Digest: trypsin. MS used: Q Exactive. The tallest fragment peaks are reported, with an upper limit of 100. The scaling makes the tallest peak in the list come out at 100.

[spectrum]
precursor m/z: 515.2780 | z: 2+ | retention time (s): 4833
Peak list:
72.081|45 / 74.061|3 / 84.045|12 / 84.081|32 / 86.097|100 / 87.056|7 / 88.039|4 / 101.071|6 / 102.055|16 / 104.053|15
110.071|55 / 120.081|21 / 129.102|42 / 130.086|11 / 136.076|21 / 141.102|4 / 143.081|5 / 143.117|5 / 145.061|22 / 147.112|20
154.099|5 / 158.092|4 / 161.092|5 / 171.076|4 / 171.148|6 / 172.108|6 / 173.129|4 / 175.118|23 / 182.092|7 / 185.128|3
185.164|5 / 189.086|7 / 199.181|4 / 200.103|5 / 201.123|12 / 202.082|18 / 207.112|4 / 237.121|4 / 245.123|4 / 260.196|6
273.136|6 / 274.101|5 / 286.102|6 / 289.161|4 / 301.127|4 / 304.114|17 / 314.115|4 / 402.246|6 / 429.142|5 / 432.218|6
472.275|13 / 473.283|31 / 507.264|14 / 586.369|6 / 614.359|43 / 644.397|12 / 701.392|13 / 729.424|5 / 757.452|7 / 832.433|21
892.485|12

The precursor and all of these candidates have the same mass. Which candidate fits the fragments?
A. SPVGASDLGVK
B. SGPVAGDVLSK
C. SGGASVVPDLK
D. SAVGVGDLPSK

Answer: C, SGGASVVPDLK.

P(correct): 0.90
What each peak is:
m/z 147.112: y1
m/z 260.196: y2
m/z 472.275: y4
m/z 757.452: y7
m/z 145.061: b2
m/z 202.082: b3
m/z 129.102: y1-H2O
m/z 130.086: y1-NH3
m/z 72.081: imm V
m/z 84.081: imm K-NH3
m/z 86.097: imm L/I
m/z 88.039: imm D